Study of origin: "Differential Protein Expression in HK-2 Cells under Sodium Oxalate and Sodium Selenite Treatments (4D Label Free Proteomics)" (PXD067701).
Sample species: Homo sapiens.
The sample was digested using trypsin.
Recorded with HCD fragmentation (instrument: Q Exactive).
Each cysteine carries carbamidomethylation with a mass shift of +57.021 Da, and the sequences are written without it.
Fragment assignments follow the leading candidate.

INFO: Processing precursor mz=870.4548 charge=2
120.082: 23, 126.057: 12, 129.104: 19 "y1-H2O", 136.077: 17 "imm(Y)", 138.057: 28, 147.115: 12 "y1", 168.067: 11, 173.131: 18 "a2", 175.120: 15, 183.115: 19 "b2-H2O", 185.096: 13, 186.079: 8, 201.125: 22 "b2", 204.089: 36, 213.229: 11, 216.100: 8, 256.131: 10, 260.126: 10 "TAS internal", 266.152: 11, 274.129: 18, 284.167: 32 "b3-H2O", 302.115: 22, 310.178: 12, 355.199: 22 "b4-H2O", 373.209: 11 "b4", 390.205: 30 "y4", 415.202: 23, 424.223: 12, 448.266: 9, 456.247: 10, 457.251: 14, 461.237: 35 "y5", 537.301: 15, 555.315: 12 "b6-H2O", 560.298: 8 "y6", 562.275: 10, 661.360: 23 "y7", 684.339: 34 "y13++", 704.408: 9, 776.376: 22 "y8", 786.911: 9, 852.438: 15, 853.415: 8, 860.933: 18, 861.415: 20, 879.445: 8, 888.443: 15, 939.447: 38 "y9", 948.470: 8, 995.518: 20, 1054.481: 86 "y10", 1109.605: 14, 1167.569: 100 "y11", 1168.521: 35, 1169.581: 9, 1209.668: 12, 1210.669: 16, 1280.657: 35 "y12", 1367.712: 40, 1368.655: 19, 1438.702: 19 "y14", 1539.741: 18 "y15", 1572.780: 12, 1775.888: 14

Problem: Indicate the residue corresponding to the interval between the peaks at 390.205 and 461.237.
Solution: With a residue mass of 71.037, alanine (A) matches the gap of 71.032.

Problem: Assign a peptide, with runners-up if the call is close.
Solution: VTTASLLDYDTVAGADK
Probability correct: 0.99

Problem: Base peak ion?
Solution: The signal at m/z 1167.569 is annotated y11: the last 11 residues (LDYDTVAGADK), charge 1+.

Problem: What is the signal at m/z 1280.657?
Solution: At m/z 1280.657: y12, corresponding to the last 12 residues (LLDYDTVAGADK), charge 1+.

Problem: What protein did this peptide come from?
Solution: Splicing factor 3B subunit 3 (SF3B3, Q15393), residues 1033 to 1049.

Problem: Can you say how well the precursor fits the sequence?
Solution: Calculated m/z: 870.4385; error: +18.7 ppm.